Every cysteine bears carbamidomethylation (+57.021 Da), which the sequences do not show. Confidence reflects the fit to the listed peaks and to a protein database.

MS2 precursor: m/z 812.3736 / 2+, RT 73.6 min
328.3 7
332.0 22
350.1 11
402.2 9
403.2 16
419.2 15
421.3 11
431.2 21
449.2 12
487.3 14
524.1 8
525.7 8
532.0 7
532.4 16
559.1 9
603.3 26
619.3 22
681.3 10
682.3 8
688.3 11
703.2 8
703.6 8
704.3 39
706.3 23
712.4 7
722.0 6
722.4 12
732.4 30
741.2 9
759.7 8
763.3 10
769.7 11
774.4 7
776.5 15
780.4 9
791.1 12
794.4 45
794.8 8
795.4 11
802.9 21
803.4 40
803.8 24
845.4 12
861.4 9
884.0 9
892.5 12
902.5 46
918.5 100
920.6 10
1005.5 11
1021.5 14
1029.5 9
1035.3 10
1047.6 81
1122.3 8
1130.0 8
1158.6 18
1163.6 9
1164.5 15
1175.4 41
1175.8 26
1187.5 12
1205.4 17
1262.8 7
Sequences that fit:
#1 FDSVQEGEEAINSAK 0.99
Elemental formula: C68H106N18O28
Calculated mass: 1622.7424 Da
Explained intensity: 47%
Protein match: Cyclic nucleotide-binding domain-containing protein (AB1Y20_019843, A0AB34JVM0)
Protein positions: 12-26
Organism: Prymnesium parvum
Observed mass: 1622.733 Da
Order not fixed by the main ion series: F1-S3, N12-K15
Fragment matches:
328.3 7 ?
332.0 22 ?
350.1 11 b3
402.2 9 y4-NH3
403.2 16 ?
419.2 15 y4
421.3 11 a4
431.2 21 b4-H2O
449.2 12 b4
487.3 14 ?
524.1 8 ?
525.7 8 ?
532.0 7 ?
532.4 16 y5
559.1 9 ?
603.3 26 y6
619.3 22 ?
681.3 10 ?
682.3 8 ?
688.3 11 b6-H2O
703.2 8 ?
703.6 8 ?
704.3 39 ?
706.3 23 b6
712.4 7 ?
722.0 6 ?
722.4 12 ?
732.4 30 y7
741.2 9 ?
759.7 8 ?
763.3 10 b7
769.7 11 ?
774.4 7 ?
776.5 15 ?
780.4 9 ?
791.1 12 ?
794.4 45 ?
794.8 8 ?
795.4 11 ?
802.9 21 ?
803.4 40 precursor-H2O++
803.8 24 ?
845.4 12 ?
861.4 9 y8
884.0 9 ?
892.5 12 b8
902.5 46 ?
918.5 100 y9
920.6 10 ?
1005.5 11 ?
1021.5 14 b9
1029.5 9 y10-H2O
1035.3 10 ?
1047.6 81 y10
1122.3 8 ?
1130.0 8 ?
1158.6 18 y11-NH3
1163.6 9 ?
1164.5 15 ?
1175.4 41 y11
1175.8 26 ?
1187.5 12 ?
1205.4 17 ?
1262.8 7 ?

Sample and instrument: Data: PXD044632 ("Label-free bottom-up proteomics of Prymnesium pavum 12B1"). Derived from Prymnesium parvum. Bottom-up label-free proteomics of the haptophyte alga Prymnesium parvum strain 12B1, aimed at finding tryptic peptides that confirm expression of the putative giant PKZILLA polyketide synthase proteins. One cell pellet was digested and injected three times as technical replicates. Recorded for this sample: strain: 12B1; material: lyophilized cell pellet; extract: tryptic peptides (urea/SDS lysate). Protein digestion was performed with trypsin. MS/MS on Orbitrap Fusion, fragmentation by CID. MS2 resolution: low (0.5 m/z tolerance).